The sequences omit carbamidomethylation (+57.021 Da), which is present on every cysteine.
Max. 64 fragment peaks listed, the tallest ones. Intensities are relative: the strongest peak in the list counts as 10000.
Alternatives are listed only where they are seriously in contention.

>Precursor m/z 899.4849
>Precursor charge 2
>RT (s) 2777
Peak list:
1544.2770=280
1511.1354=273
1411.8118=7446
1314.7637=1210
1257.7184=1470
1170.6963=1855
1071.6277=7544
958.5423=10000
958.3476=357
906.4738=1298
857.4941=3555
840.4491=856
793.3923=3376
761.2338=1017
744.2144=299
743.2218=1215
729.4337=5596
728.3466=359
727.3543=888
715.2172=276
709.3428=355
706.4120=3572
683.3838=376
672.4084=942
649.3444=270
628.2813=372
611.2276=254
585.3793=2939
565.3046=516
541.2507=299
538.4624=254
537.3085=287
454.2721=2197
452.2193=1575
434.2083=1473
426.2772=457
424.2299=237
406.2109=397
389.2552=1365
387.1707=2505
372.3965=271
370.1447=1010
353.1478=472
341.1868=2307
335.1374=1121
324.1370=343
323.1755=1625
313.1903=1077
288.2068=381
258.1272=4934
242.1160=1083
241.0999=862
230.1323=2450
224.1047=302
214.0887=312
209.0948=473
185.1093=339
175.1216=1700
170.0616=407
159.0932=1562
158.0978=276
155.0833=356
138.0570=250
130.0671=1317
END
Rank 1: WAEPGSVITQGSPVTLR
Reliability: 99%
Formula: C80H128N22O25
Calculated mass: 1796.9421 Da
Share of listed intensity explained: 71%
Peaks accounted for:
175.1216: y1 +R
288.2068: y2 +L
389.2552: y3 +T
585.3793: y5 +PV
672.4084: y6 +S
729.4337: y7 +G
857.4941: y8 +Q
958.5423: y9 +T
1071.6277: y10 +I
1170.6963: y11 +V
1314.7637: y13 +GS
1411.8118: y14 +P
706.4120: y14²⁺
258.1272: b2 +WA
387.1707: b3 +E
541.2507: b5 +PG
628.2813: b6 +S
727.3543: b7 +V
709.3428: b7-H2O
230.1323: a2
155.0833: internal-PG
224.1047: internal-PGS-H2O
242.1160: internal-PGS
341.1868: internal-PGSV
454.2721: internal-PGSVI
159.0932: imm. W

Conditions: Taxonomy: Homo sapiens. Acquired with HCD fragmentation.